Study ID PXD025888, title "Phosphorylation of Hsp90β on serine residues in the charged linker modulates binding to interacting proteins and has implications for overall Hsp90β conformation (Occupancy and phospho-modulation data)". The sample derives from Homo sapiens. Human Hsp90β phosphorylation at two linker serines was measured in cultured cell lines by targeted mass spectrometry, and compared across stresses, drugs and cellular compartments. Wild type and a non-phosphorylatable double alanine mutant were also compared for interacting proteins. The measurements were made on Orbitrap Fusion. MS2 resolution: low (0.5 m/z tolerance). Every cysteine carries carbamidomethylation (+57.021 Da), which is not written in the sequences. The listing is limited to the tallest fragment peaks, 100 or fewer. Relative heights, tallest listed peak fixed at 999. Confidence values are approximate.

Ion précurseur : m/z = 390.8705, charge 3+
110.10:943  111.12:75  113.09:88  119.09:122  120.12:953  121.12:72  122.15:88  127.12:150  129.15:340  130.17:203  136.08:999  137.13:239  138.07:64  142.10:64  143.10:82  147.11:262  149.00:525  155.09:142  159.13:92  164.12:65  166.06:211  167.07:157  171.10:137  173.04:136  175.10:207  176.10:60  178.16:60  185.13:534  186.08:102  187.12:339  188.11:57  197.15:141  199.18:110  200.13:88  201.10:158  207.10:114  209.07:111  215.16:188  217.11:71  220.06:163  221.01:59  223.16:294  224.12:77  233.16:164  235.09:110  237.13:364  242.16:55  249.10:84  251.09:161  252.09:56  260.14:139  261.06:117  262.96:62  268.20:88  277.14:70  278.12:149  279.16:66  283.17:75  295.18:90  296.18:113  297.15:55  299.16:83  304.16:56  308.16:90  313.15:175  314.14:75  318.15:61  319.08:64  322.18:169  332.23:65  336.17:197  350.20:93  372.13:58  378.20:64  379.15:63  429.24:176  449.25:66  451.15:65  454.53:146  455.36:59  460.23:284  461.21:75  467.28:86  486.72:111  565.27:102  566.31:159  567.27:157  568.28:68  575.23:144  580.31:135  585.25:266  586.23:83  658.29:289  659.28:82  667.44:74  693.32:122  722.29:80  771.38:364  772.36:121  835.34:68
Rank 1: VVHIM(+15.99)DFQR(+10.01) (confidence 0.99)
Modified residues: oxidation on M5 and a heavy SILAC label on R9
Elemental formula: C45[13C]6H81N11[15N]4O14S
Theoretical neutral mass: 1169.5891 Da
Precursor error: +0.5 ppm
Intensity explained: 27%
Protein's organism: Homo sapiens
Fragment assignments:
- 110.10: imm(H)
- 120.12: imm(F)
- 171.10: a2
- 185.13: y1
- 199.18: b2
- 295.18: y2-18
- 296.18: y2-17
- 308.16: a3
- 313.15: y2
- 318.15: b3-18
- 336.17: b3
- 449.25: b4
- 460.23: y3
- 461.21: y3 M+1
- 486.72: y7(2+)
- 575.23: y4
- 722.29: y5
- 835.34: y6